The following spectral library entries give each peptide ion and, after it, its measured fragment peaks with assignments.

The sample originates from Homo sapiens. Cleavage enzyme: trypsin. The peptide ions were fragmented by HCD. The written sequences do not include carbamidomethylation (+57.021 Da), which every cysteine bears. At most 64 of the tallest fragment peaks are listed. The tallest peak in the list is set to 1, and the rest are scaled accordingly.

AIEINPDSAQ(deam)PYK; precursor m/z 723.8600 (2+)
1. 129.103   0.07 y1-H2O
2. 130.087   0.06 y1-NH3
3. 136.076   0.05 Y immonium
4. 147.113   0.14 y1
5. 157.134   0.91 a2
6. 183.149   0.08
7. 185.094   0.05
8. 185.129   0.87 b2
9. 187.144   0.10
10. 197.129   0.25
11. 211.145   0.07
12. 215.139   0.23 int. IE-CO
13. 218.151   0.03
14. 225.123   0.10 int. IE-H2O
15. 228.134   0.05 int. IN
16. 233.129   0.05 int. PY-CO
17. 243.134   0.12 int. IE
18. 258.145   0.04
19. 261.124   0.06 int. PY
20. 276.156   0.06
21. 280.166   0.07
22. 284.161   0.11
23. 286.176   0.03 a3
24. 296.099   0.08
25. 298.177   0.03
26. 299.171   0.04
27. 300.119   0.04 int. PDS
28. 310.176   0.05 y2
29. 314.172   0.76 b3
30. 339.167   0.13 int. EIN-H2O
31. 357.177   0.07 int. EIN
32. 389.217   0.03 y3-H2O
33. 399.263   0.05 a4
34. 407.229   0.55 y3
35. 427.257   0.07 b4
36. 428.213   0.06
37. 487.276   0.07
38. 500.199   0.13 int. PDSAQ(deam)
39. 518.263   0.07 y4-H2O
40. 536.272   0.07 y4
41. 573.790   0.05
42. 607.311   0.05 y5
43. 614.243   0.08
44. 660.358   0.24
45. 694.342   0.21 y6
46. 771.391   0.03
47. 789.399   0.11
48. 809.366   0.08 y7
49. 872.432   0.08
50. 873.451   0.04
51. 888.413   0.03 y8-H2O
52. 906.422   1.00 y8
53. 936.436   0.21
54. 1003.440   0.06 y9-NH3
55. 1020.465   0.52 y9
56. 1036.503   0.03
57. 1049.519   0.07
58. 1082.577   0.07
59. 1133.551   0.23 y10
60. 1146.571   0.17
61. 1169.618   0.04
62. 1233.605   0.10
63. 1244.573   0.04 y11-H2O
64. 1262.594   0.20 y11
Chance of being right: 99%